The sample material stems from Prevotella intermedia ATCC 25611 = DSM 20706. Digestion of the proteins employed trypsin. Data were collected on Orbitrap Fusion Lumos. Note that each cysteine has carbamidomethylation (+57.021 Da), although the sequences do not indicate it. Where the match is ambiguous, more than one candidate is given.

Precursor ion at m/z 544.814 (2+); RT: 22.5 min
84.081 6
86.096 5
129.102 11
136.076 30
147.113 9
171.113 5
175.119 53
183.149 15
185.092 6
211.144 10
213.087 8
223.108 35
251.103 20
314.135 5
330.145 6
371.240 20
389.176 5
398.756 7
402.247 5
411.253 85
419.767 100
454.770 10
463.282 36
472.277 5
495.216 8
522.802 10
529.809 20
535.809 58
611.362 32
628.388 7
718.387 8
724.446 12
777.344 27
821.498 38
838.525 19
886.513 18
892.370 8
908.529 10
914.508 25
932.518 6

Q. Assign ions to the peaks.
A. 86.10 -> Imm-L/I, 136.08 -> Imm-Y, 175.12 -> y1, 183.15 -> int(PI-28), 185.09 -> int(SP), 211.14 -> int(PI), 223.11 -> a2, 251.10 -> b2, 330.15 -> b3-18, 371.24 -> y3, 411.25 -> y7-17^2, 419.77 -> y7^2, 454.77 -> y8-17^2, 463.28 -> y8^2, 535.81 -> precursor-18^2, 611.36 -> y5-17, 628.39 -> y5, 718.39 -> b6, 724.45 -> y6-17, 821.50 -> y7-17, 838.53 -> y7, 886.51 -> a8, 908.53 -> y8-17, 914.51 -> b8

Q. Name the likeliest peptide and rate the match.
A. YSPITRPVR
Certainty: very strong, 99%